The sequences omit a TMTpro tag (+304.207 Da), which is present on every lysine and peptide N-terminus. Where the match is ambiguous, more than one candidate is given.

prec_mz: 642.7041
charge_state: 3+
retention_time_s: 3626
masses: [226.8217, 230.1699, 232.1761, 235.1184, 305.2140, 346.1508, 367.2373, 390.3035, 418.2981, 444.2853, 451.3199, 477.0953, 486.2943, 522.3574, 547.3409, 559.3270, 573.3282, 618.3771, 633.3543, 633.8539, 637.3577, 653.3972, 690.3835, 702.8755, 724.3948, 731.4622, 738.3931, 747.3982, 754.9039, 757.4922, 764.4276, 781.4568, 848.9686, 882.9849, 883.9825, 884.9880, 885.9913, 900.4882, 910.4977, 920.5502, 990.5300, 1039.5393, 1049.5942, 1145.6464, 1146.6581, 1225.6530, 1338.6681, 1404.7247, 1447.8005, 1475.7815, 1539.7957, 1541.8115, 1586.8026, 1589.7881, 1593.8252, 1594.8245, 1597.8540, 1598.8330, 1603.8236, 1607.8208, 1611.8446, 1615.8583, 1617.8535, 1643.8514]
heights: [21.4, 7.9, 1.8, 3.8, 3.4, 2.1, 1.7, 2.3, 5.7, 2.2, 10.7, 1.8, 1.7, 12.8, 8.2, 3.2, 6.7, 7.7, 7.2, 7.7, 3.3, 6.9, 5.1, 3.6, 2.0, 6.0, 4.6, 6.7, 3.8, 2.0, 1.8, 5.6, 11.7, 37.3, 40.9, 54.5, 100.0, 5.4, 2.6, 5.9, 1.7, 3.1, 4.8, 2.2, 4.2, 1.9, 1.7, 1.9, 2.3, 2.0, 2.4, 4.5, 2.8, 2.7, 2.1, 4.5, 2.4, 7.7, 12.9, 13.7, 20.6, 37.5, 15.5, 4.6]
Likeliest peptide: LEALREEQMAK 99%
Elemental formula: C71[13C]14H146N18[15N]4O25S
Monoisotopic mass: 1925.0901 Da
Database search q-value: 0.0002
Observed mass: 1925.090 Da
Matched peaks:
m/z 305.2140: tag ion
m/z 390.3035: a1
m/z 418.2981: b1
m/z 444.2853: b5^2+
m/z 451.3199: y1
m/z 522.3574: y2
m/z 547.3409: b2
m/z 573.3282: b7^2+
m/z 618.3771: b3
m/z 637.3577: b8^2+
m/z 653.3972: y3
m/z 690.3835: y9^2+
m/z 702.8755: b9^2+
m/z 731.4622: b4
m/z 738.3931: b10^2+
m/z 754.9039: y10^2+
m/z 764.4276: y4-17
m/z 781.4568: y4
m/z 910.4977: y5
m/z 1039.5393: y6
m/z 1145.6464: b7
m/z 1475.7815: b10

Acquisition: Proteins were subjected to digestion with trypsin. What were the spectra measured on? Orbitrap Fusion Lumos.